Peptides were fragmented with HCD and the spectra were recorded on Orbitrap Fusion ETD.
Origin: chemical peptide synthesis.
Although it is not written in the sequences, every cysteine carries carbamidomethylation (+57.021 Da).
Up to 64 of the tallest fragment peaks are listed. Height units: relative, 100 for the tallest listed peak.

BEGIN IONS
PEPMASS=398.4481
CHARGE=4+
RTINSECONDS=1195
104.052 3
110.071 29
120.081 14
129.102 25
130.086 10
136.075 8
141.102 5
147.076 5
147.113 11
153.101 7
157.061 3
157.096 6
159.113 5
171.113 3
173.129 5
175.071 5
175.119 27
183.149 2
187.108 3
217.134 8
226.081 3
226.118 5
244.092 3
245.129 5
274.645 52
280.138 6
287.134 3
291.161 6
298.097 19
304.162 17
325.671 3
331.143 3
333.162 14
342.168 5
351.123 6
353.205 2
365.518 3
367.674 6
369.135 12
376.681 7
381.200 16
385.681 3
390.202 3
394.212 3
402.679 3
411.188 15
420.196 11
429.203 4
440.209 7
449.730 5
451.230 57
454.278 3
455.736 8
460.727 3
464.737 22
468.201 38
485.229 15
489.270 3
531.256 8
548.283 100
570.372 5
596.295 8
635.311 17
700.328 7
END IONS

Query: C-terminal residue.
R, arginine.

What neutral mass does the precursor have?
First m/z − 1.00728, then × 4: 1589.763 Da.

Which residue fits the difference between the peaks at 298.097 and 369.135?
Between the peaks lies a gap of 71.038, matching alanine (A), for which the residue mass is 71.037.

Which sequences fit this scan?
HCAVKSSSVSPFER
Probability correct: 99%

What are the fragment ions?
175.119 = y1 | 304.162 = y2 | 451.230 = y3 | 226.118 = y3²⁺ | 548.283 = y4 | 274.645 = y4²⁺ | 635.311 = y5 | 298.097 = b2 | 369.135 = b3 | 468.201 = b4 | 596.295 = b5 | 342.168 = b6²⁺ | 385.681 = b7²⁺ | 429.203 = b8²⁺ | 287.134 = y2-NH3 | 531.256 = y4-NH3 | 351.123 = b3-H2O | 333.162 = b6-H2O²⁺ | 376.681 = b7-H2O²⁺ | 420.196 = b8-H2O²⁺ | 440.209 = a4 | 147.076 = SS-CO internal | 157.061 = SS-H2O internal | 159.113 = SV-CO internal | 171.113 = AV internal | 175.071 = SS internal | 187.108 = SV internal | 217.134 = PF-CO internal | 245.129 = PF internal | 331.143 = CAV internal | 390.202 = KSSS internal | 110.071 = immonium H | 120.081 = immonium F

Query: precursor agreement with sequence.
Calc. m/z 398.4478, error +0.8 ppm.

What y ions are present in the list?
y1, y2, y3, y4 and y5.

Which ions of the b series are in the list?
b2, b3, b4, b5, b6, b7 and b8.

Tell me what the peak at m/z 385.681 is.
m/z 385.681 = b7²⁺; the first 7 residues (HCAVKSS), charge 2+.